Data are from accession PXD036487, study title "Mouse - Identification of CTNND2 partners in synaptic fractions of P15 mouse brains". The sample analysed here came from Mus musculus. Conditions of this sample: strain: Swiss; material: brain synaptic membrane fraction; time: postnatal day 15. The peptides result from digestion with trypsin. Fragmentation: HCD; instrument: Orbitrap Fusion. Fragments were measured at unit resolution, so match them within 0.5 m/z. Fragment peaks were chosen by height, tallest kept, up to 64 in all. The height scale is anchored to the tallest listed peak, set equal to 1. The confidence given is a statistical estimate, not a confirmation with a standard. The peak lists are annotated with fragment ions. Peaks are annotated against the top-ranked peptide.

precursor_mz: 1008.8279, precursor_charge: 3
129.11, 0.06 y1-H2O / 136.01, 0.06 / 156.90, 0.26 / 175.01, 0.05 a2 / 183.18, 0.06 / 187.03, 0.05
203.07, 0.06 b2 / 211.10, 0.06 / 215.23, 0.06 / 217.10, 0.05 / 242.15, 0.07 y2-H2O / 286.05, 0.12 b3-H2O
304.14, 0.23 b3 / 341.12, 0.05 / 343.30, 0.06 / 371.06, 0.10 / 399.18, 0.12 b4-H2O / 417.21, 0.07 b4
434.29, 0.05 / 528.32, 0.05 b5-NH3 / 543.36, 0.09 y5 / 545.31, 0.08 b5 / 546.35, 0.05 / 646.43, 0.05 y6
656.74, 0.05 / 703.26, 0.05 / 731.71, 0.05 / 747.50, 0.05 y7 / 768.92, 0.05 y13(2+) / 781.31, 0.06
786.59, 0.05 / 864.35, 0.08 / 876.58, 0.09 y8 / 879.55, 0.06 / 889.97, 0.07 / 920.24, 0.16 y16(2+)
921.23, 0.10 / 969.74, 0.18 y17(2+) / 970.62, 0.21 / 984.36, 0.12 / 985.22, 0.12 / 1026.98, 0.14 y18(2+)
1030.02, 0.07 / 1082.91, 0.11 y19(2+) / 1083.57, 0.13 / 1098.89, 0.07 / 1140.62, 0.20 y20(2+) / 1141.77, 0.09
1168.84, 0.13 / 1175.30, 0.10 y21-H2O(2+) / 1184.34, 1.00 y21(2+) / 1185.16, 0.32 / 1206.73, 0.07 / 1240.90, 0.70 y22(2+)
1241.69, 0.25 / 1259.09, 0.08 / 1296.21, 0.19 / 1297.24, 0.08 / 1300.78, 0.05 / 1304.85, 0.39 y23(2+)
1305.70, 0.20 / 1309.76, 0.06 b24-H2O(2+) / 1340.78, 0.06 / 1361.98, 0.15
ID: SDTLQISDLLVSESREEFVETCPGELK
How sure: 99%
Modifications: none | Molecular formula: C129H210N32O49S | Calculated mass: 3023.4645 Da | Bonds covered: 15 of 26 | Source protein: Microtubule-associated protein 2 (Map2, P20357) | Taxon: Mus musculus | Measured neutral mass: 3023.462 Da